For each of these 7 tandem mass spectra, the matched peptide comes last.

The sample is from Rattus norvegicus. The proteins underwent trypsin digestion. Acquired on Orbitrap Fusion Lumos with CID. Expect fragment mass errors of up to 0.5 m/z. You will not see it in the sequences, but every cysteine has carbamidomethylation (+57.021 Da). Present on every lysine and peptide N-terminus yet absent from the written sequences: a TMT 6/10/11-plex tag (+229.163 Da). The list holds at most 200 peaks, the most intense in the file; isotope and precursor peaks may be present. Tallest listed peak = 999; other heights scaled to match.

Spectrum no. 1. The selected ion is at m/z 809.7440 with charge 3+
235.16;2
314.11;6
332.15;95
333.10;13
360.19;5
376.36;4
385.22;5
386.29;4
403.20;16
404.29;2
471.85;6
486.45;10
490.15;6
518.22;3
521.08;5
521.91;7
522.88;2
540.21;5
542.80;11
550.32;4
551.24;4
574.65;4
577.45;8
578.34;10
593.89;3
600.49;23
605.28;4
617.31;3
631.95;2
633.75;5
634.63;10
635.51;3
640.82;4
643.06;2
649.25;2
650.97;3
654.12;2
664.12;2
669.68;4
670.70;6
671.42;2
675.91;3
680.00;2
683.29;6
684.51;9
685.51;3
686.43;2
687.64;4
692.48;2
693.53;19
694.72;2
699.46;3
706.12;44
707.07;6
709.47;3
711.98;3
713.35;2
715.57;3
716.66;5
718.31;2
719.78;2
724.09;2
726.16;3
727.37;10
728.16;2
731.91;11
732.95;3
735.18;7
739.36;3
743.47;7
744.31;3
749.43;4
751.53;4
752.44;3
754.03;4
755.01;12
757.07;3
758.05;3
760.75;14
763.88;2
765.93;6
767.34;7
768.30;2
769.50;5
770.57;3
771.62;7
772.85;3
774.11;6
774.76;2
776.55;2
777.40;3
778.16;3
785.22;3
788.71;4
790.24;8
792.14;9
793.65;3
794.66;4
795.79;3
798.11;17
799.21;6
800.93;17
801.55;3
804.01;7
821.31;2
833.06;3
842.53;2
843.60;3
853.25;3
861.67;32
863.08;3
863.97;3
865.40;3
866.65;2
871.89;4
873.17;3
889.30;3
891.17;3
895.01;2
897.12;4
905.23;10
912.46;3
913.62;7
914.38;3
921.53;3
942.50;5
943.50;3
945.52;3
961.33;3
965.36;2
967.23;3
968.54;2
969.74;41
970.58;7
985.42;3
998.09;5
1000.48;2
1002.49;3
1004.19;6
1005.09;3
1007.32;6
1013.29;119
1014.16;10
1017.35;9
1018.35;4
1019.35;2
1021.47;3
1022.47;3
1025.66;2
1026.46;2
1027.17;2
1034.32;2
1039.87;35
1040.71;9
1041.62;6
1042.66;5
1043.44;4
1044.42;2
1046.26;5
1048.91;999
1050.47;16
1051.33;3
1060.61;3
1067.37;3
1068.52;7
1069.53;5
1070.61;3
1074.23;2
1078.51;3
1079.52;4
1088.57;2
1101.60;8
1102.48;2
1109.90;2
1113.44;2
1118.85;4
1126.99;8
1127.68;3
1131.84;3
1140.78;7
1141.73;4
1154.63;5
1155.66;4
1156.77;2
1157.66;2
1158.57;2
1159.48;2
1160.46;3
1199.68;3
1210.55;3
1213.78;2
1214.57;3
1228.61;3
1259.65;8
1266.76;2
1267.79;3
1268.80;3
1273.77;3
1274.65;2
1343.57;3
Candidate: LVFPERIDPNPVDSESAPSE - good
Error: -2.7 ppm | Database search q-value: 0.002
Explained peaks:
332.15	y_3
600.49	b_8(2+)
861.67	b_13(2+)
969.74	b_15(2+)
1013.29	b_16(2+)
1048.91	b_17(2+)

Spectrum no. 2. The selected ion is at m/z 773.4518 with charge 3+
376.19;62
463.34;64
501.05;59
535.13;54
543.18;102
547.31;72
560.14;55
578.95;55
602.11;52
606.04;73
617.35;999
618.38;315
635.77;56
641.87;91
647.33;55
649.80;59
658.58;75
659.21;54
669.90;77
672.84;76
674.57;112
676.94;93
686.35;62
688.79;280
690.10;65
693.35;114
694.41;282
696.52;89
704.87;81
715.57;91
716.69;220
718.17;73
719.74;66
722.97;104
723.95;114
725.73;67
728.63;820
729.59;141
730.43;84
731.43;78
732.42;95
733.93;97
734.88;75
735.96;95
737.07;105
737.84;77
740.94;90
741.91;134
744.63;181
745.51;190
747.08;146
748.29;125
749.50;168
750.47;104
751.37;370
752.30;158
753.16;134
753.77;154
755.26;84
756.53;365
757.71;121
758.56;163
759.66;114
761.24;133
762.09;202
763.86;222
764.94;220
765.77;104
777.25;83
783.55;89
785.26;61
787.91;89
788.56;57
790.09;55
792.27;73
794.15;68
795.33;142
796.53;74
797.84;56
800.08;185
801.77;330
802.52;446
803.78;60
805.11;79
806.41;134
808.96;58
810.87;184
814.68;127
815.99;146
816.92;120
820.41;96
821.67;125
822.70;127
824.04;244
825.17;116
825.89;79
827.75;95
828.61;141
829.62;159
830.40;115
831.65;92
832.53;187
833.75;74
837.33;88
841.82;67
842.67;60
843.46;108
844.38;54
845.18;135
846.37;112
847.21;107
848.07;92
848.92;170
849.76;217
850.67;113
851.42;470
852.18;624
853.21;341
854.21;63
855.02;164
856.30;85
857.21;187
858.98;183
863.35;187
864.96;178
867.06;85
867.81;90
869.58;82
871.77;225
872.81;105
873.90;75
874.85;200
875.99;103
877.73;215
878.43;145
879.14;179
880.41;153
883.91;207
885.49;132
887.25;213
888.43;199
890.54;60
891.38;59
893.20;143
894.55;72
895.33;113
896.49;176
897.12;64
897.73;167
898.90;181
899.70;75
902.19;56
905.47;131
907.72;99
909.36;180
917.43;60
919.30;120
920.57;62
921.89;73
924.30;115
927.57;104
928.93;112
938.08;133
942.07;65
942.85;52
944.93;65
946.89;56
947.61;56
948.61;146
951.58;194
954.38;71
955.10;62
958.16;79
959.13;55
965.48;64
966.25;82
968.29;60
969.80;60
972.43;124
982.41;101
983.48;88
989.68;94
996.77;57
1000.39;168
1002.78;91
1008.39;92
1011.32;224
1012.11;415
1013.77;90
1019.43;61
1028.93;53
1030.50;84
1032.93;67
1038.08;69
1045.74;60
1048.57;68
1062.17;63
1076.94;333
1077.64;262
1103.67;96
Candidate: TLVNSISNLVNAFVPSGK - good
Error: -3.3 ppm | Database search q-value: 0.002
Explained peaks:
376.19	y_1
617.35	y_4
618.38	y_4 13C
728.63	b_12(2+)
801.77	b_13(2+)
851.42	b_14(2+)
938.08	y_16(2+)
1048.57	y_8

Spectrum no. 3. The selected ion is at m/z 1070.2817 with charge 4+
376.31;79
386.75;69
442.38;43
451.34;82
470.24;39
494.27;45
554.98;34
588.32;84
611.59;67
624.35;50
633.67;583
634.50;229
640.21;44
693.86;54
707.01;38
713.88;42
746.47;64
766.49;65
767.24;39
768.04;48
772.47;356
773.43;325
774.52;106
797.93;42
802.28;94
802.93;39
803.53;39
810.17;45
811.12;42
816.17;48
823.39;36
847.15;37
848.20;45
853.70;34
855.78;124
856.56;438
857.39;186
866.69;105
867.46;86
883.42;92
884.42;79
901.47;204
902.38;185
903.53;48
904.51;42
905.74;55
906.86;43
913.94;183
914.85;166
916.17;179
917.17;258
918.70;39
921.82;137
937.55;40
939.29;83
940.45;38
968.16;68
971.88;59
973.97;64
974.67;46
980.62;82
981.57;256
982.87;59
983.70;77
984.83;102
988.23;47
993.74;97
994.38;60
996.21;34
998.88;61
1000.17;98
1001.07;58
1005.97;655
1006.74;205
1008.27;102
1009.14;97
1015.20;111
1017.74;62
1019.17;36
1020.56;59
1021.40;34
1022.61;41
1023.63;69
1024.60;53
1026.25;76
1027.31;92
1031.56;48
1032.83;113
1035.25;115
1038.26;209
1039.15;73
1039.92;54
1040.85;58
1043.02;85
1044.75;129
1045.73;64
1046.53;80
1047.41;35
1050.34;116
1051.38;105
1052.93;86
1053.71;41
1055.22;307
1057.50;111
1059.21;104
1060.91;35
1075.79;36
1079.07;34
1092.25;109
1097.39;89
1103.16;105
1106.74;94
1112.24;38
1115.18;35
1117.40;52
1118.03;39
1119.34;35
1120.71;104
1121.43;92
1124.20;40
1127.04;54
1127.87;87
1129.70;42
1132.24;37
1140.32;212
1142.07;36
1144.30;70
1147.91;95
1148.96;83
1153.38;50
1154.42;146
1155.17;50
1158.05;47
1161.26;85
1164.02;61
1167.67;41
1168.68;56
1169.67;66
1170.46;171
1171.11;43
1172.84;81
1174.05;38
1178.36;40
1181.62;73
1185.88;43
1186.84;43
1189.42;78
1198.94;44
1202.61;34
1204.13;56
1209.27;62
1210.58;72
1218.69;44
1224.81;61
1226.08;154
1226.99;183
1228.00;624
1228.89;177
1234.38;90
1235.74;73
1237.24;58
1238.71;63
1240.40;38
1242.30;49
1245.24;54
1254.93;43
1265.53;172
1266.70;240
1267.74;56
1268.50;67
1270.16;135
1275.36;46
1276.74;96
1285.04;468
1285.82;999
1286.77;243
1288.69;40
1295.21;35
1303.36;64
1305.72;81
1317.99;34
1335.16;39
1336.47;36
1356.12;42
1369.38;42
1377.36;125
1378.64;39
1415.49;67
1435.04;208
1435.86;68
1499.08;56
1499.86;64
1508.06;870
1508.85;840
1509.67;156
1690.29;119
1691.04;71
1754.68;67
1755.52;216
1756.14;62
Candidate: LVLNRNPANYFAEVEQM(+15.99)AFDPSNM(+15.99)PPGIEPSPDK - good
Error: -4.7 ppm | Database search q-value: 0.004
Explained peaks:
376.31	y_1
442.38	b_2
451.34	y_6(2+)
588.32	y_3
633.67	y_10(2+)
772.47	y_5
802.28	b_12(2+)
866.69	b_13(2+)
883.42	y_6-H2O
901.47	y_6
916.17	b_14(2+)
980.62	b_15(2+)
1044.75	b_16(2+)
1168.68	y_9
1226.99	b_19(2+)
1285.04	b_20(2+)

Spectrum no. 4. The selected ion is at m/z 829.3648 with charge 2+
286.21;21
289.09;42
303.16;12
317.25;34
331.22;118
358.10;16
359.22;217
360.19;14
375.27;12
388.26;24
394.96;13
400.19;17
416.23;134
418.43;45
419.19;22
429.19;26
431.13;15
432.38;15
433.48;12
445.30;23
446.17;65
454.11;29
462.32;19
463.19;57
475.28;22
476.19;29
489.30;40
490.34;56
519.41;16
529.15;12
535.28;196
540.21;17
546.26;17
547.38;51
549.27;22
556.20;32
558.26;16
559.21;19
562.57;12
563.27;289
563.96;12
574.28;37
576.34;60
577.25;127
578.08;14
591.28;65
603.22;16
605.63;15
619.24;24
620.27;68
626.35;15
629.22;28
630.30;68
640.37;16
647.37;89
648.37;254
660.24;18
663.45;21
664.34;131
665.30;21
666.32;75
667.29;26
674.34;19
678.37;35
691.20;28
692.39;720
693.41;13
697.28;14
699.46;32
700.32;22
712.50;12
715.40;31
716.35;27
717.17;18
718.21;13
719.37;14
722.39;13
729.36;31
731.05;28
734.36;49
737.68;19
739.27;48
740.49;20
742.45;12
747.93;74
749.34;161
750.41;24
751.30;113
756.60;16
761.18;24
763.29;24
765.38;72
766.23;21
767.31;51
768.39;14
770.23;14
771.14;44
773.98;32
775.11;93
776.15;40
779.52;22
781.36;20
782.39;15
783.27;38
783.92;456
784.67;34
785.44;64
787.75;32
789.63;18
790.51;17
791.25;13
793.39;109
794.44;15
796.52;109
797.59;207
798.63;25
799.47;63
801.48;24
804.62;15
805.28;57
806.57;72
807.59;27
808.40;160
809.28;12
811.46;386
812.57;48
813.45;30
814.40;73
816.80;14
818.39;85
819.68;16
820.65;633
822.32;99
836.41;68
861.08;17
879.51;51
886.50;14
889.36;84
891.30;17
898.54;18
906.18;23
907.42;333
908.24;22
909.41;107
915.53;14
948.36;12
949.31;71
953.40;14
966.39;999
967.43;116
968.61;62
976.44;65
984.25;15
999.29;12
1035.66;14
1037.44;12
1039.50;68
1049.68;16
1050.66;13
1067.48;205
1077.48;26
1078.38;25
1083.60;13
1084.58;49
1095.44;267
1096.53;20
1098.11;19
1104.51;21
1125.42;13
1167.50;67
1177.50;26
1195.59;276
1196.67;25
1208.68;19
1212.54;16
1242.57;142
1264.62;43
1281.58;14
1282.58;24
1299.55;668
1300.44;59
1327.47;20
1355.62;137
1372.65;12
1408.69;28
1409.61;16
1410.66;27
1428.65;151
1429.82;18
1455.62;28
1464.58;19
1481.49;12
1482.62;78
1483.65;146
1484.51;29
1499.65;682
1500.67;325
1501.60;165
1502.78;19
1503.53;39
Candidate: EGFEGSACQCQR - firm
Error: -2.2 ppm | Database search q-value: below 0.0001
Explained peaks:
286.21	y_2-NH3
331.22	a_1
359.22	b_1
360.19	b_1 13C
388.26	a_2
416.23	b_2
463.19	y_3
535.28	a_3
563.27	b_3
574.28	y_4-NH3
591.28	y_4
664.34	a_4
692.39	b_4
693.41	b_4 13C
749.34	b_5
750.41	b_5 13C
751.30	y_5
805.28	y_6-NH3
808.40	a_6
818.39	b_6-H2O
820.65	parent-H2O(2+)
822.32	y_6
836.41	b_6
889.36	b_7-H2O
907.42	b_7
908.24	b_7 13C
909.41	y_7
966.39	y_8
967.43	y_8 13C
1039.50	a_8
1067.48	b_8
1077.48	y_9-H2O
1095.44	y_9
1096.53	y_9 13C
1167.50	a_9
1177.50	b_9-H2O
1195.59	b_9
1196.67	b_9 13C
1242.57	y_10
1299.55	y_11
1300.44	y_11 13C
1355.62	b_10
1455.62	a_11
1483.65	b_11
1484.51	b_11 13C

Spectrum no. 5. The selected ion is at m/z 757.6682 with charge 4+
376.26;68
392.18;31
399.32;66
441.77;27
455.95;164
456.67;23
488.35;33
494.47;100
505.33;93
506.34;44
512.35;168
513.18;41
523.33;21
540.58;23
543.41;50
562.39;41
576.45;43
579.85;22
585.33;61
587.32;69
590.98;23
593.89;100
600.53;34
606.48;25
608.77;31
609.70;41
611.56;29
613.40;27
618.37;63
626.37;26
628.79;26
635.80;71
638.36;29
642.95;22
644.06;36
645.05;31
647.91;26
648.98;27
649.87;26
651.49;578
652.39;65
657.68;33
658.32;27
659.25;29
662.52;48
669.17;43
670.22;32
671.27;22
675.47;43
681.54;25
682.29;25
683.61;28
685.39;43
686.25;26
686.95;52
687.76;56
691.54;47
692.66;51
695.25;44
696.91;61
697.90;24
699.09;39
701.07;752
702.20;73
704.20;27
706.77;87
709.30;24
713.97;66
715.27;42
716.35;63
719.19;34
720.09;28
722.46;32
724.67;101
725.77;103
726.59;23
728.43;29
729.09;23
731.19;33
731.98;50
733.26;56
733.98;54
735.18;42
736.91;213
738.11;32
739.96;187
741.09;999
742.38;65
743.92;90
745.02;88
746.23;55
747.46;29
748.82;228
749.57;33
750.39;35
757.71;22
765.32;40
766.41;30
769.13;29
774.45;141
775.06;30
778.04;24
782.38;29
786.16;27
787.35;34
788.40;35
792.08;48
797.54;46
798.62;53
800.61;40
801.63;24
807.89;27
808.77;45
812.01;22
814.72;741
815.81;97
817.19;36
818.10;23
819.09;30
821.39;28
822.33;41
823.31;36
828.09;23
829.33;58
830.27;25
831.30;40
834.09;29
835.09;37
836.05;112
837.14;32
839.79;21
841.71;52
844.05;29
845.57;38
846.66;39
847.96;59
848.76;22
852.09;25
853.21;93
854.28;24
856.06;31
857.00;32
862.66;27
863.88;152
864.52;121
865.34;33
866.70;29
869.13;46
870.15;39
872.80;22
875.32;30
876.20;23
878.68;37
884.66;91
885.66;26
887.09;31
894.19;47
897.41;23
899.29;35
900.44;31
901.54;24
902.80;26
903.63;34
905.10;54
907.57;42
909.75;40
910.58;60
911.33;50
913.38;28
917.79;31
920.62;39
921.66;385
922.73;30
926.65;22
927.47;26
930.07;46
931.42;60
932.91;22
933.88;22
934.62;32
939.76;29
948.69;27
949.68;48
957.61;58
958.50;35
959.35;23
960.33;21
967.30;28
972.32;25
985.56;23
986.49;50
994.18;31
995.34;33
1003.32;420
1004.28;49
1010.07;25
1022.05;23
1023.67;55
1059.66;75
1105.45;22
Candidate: HGYPLILYDVFPDVCKEFK - firm
Error: -3.7 ppm | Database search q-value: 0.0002
Explained peaks:
455.95	b_6(2+)
505.33	y_2-H2O or y_4(2+)
512.35	b_7(2+)
593.89	b_8(2+)
651.49	b_9(2+)
701.07	b_10(2+)
706.77	y_13(3+)
741.09	y_8(2+)
774.45	b_11(2+)
814.72	y_9(2+) or y_16(3+)
836.05	b_17(3+)
863.88	y_10(2+)
921.66	y_11(2+)
1003.32	y_12(2+)

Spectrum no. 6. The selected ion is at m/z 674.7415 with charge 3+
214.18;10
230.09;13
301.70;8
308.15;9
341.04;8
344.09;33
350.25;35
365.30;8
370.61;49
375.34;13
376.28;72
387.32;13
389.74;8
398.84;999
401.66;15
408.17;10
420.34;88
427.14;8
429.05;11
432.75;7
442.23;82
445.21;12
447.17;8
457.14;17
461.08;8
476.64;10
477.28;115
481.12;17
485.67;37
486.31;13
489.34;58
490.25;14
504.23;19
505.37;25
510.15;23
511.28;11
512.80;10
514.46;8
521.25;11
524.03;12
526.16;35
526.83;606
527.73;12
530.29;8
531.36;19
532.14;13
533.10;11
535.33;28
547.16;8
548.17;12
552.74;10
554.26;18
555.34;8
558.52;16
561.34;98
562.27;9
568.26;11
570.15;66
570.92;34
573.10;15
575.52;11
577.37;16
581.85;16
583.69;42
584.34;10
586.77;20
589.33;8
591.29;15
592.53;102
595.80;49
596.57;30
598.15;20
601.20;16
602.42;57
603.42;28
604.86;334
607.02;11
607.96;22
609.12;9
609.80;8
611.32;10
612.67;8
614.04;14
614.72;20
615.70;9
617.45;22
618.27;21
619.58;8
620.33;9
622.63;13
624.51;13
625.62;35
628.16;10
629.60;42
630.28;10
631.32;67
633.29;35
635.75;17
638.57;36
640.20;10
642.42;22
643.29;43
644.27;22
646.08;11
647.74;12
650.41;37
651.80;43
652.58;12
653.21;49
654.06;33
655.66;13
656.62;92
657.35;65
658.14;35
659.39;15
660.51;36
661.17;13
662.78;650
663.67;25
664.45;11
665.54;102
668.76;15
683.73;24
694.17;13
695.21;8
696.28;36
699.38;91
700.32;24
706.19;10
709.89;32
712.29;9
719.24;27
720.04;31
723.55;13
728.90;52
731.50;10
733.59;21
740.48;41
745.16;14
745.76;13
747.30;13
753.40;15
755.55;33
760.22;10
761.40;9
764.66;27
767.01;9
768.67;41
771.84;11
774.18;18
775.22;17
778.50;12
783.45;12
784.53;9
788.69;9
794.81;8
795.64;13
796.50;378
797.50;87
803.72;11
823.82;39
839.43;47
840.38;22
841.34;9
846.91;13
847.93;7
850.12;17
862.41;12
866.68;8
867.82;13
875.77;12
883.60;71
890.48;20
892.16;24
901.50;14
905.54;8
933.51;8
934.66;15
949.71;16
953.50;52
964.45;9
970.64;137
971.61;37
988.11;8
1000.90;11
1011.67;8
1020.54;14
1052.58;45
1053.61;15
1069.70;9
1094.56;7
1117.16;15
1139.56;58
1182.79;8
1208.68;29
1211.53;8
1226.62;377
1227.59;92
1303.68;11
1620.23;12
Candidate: NPLWVNVSSPPLLK - firm
Error: -2.6 ppm | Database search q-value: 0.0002
Explained peaks:
344.09	b_1
350.25	y_4(2+)
376.28	y_1
398.84	y_5(2+)
420.34	b_5(2+)
442.23	y_6(2+)
489.34	y_2
490.25	y_2 13C
526.83	b_7(2+)
535.33	y_8(2+)
561.34	b_8-H2O(2+)
592.53	y_9(2+)
602.42	y_3
603.42	y_3 13C
604.86	b_9-H2O(2+)
662.78	b_10(2+)
699.38	y_4
700.32	y_4 13C
740.48	b_4
796.50	y_5
797.50	y_5 13C
839.43	b_5
840.38	b_5 13C
883.60	y_6
953.50	b_6
970.64	y_7
971.61	y_7 13C
1052.58	b_7
1053.61	b_7 13C
1139.56	b_8
1208.68	b_9-H2O
1226.62	b_9
1227.59	b_9 13C

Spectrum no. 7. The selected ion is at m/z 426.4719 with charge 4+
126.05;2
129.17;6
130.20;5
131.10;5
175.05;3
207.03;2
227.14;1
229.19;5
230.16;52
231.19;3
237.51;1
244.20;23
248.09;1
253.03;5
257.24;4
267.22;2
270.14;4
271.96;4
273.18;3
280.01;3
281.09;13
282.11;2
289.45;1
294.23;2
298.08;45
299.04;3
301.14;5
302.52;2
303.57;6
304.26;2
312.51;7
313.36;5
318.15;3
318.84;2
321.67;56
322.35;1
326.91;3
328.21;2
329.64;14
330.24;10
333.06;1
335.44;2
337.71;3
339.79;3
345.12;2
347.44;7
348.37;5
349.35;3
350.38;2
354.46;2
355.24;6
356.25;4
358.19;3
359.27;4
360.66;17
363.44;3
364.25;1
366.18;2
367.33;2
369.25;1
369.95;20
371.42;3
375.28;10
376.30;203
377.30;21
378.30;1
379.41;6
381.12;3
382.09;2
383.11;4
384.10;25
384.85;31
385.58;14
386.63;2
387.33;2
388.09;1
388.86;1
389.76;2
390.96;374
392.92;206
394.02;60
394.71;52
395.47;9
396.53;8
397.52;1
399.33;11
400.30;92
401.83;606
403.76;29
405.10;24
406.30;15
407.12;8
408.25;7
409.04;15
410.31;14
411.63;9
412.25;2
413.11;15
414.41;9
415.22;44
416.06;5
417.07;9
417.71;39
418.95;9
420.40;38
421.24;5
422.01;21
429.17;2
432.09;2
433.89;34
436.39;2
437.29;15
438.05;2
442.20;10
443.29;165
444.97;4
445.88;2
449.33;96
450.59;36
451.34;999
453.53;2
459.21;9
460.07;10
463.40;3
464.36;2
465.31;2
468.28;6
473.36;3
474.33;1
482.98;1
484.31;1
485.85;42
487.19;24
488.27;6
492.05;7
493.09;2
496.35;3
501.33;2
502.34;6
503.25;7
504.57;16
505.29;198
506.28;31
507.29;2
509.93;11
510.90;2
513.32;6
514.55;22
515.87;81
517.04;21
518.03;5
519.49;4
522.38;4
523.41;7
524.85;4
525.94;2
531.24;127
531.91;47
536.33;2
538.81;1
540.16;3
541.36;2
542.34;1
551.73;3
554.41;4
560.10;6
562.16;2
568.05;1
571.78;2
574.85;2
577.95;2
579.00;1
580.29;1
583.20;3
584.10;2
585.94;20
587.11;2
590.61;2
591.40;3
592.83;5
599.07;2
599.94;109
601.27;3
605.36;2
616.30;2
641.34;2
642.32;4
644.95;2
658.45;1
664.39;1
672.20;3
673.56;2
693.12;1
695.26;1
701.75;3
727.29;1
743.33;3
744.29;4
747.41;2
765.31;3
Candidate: AGGSRQDCHEK - firm
Error: -2.2 ppm | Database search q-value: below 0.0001
Explained peaks:
376.30	y_1
377.30	y_1 13C
400.30	b_9(3+)
401.83	y_4(2+)
415.22	b_3
416.06	b_3 13C
449.33	y_9(3+)
451.34	b_7(2+)
487.19	y_2-H2O
488.27	y_2-H2O 13C
505.29	y_2
506.28	y_2 13C
531.24	b_8(2+)
599.94	b_9(2+)